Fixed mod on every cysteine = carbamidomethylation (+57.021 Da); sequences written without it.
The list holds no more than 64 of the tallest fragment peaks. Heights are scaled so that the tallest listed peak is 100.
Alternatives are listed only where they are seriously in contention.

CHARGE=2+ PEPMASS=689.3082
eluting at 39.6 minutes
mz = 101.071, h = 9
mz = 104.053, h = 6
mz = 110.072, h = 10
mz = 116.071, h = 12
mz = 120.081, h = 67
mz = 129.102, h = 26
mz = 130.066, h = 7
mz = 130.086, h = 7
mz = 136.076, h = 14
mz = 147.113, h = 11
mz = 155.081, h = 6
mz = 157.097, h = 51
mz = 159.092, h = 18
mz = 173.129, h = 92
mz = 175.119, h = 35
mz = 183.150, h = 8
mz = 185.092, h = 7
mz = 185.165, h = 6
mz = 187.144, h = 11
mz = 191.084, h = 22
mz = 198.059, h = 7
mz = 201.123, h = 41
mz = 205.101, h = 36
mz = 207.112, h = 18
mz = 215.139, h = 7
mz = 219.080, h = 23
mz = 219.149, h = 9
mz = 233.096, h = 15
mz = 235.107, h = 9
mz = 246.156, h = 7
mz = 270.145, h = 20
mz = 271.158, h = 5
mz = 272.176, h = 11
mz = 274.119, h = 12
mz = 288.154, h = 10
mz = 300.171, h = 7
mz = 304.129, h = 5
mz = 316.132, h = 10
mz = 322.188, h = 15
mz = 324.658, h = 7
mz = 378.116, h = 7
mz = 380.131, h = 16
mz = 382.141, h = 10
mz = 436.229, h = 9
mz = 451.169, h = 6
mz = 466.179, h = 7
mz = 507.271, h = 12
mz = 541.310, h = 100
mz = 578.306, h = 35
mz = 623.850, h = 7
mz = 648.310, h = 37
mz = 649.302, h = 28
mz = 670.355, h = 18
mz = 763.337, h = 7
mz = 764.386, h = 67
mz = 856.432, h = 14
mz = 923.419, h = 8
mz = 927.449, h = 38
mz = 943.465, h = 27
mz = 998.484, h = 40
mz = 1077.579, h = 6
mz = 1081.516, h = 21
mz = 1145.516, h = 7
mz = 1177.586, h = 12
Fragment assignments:
175.119 → y1
246.156 → y2
507.271 → y4
578.306 → y5
764.386 → y6
927.449 → y7
998.484 → y8
1145.516 → y9
233.096 → b2
380.131 → b3
451.169 → b4
316.132 → b3-CH4SO
205.101 → a2
382.141 → int(M(ox)AY)
104.053 → Imm-M
120.081 → Imm-F
136.076 → Imm-Y
159.092 → Imm-W
Rank 1: TMM(ox)AYWANFAR [99%]
Modifications: oxidation on M3; Chemical formula: C62H88N16O16S2; Mass error: +0.9 ppm; Matched intensity: 35%; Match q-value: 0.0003; Measured neutral mass: 1376.602 Da

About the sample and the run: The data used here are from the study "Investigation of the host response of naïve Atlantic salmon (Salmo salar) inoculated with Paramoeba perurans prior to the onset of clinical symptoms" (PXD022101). Sample origin: Salmo salar. Enzymatic digestion was performed using trypsin. The spectra come from Q Exactive, and fragmentation was by HCD.